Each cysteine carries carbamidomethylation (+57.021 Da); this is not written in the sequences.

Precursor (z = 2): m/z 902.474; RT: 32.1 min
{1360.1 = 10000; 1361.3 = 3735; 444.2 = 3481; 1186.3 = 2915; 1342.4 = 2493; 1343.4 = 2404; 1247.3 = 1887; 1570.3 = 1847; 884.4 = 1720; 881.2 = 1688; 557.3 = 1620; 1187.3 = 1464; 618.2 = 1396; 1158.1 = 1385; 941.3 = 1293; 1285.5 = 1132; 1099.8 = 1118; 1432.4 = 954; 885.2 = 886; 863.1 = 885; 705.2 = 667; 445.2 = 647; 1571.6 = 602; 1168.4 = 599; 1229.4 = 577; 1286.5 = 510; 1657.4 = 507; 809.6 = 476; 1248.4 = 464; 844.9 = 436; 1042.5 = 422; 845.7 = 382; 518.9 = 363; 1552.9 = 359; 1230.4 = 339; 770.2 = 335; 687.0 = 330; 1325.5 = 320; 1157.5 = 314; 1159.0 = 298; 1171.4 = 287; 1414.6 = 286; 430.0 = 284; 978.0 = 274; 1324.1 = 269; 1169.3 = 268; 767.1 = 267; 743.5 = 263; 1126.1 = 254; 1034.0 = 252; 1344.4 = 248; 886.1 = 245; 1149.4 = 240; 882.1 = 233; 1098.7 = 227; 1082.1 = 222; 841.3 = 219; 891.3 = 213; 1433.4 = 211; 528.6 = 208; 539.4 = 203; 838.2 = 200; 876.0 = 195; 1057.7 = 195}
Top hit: DAGGAFVSGTGNNVLPISK [high, 99%]
Modified residues: none
Monoisotopic mass: 1802.9163 Da
Share of listed intensity explained: 53%
Cleavages seen: 11 of 18
Protein: Branched-chain amino acid aminotransferase (C8U37_12511, A0A2T5IAU0)
What each peak is:
  444.2 y4
  557.3 y5
  770.2 y7
  884.4 y8
  941.3 y9
  1042.5 y10
  1186.3 y12
  1285.5 y13
  1432.4 y14
  518.9 b6
  618.2 b7
  705.2 b8
  863.1 b10
  1247.3 b14
  1570.3 b17
  1168.4 y12-H2O
  1414.6 y14-H2O
  687.0 b8-H2O
  1229.4 b14-H2O
  1342.4 b15-H2O
  445.2 y4 isotope
  1169.3 y12-H2O isotope
  1187.3 y12 isotope
  1248.4 b14 isotope
  1286.5 y13 isotope
  1343.4 b15-H2O isotope
  1433.4 y14 isotope

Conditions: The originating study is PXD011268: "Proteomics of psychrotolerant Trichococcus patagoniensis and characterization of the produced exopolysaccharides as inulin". Material from Trichococcus patagoniensis was analysed. Sample details: strain: DSM 18806T; material: cells; treatment: growth at 30 °C; extract: French press lysate, in-gel tryptic digest; fraction: gel slice c. Enzymatic digestion was performed using trypsin. The mass spectrometer used was LTQ Orbitrap, with CID as the fragmentation method. Fragment masses are of low resolution, good to about 0.5 m/z.